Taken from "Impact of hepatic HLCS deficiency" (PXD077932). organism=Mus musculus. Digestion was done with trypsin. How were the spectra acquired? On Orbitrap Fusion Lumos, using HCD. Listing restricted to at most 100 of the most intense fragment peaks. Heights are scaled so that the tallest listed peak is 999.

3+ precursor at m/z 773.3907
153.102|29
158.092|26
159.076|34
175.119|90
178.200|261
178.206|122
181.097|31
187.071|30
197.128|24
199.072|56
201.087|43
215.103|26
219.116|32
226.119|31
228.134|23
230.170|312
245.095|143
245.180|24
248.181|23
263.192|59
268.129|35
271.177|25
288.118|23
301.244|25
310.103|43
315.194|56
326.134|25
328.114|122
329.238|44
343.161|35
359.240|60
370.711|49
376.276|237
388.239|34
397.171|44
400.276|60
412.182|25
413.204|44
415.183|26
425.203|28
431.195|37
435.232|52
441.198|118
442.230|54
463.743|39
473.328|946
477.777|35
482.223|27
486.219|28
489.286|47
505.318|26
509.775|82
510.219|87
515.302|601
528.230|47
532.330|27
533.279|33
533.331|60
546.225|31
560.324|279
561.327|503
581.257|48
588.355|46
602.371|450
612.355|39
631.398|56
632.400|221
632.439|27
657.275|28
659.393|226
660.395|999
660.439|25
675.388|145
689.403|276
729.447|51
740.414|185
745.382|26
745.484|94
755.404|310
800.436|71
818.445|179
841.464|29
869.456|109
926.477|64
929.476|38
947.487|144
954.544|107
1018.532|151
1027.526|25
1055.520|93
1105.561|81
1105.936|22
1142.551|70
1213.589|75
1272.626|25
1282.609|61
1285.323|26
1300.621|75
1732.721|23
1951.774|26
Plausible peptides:
#1 [TMT6plex]-VADPQEGESASPM[Oxidation]VSDPK[TMT6plex], high
Molecular formula: C92[13C]8H162N22[15N]2O36S
Matched intensity: 35%
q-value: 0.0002
Precursor neutral mass: 2317.150 Da
Residues whose order the peaks leave open: P12-V14
Interpreted peaks:
mz,ion
230.170,intact tag
288.118,int ESA
301.244,a1
329.238,b1
343.161,int SASP
376.276,y1
400.276,b2
412.182,int ADPQ
431.195,int SPM[Oxidation]V
473.328,y2
477.777,y7-CH4SO^2
509.775,y7^2
515.302,b3
546.225,int PM[Oxidation]VSD
588.355,y3
612.355,b4
675.388,y4
740.414,b5
841.464,a6
869.456,b6
926.477,b7
954.544,y7-CH4SO
1027.526,a8
1055.520,b8
1142.551,b9
1213.589,b10
1272.626,a11
1282.609,b11-H2O
1300.621,b11